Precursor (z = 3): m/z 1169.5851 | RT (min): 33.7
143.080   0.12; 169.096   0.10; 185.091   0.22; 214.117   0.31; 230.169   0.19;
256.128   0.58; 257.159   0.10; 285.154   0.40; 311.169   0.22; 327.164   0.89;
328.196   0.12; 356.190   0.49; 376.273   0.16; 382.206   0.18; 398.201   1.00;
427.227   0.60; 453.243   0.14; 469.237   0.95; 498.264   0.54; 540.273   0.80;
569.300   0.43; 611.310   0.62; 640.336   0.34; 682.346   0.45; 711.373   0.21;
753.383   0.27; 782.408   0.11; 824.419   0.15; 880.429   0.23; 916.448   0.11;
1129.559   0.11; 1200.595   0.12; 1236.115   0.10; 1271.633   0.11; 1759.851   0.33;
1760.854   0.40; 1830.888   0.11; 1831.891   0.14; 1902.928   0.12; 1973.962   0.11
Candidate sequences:
1) (+42.01)-AAAAAAAAAAAAAAAAAAAAAAAAPSGGGGGEEERLEEK(+229.16) [90%]
Modified residues: acetylation on the N-terminus and a TMT 6/10/11-plex tag on K39
Molecular formula: C143[13C]4H241N44[15N]O54
Calculated mass: 3505.7600 Da
Error: -7.6 ppm
Order not fixed by the main ion series: A1-A2, P25-E38
Fragment annotation:
- 398.201: b5
- 469.237: b6
- 327.164: b4
- 540.273: b7
- 611.310: b8
- 256.128: b3
- 682.346: b9
- 285.154: internal AAAA
- 1760.854: y15 M+1
- 1759.851: y15
- 214.117: internal AAA
- 753.383: b10
- 880.429: y15²⁺
- 185.091: b2
- 311.169: internal AAAP
- 230.169: intact tag
- 376.273: y1
- 824.419: b11
- 1831.891: y16 M+1
- 143.080: internal AA
- 1830.888: y16
- 169.096: internal AP

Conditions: Peptides were generated by digestion with trypsin. Ion dissociation was performed by HCD.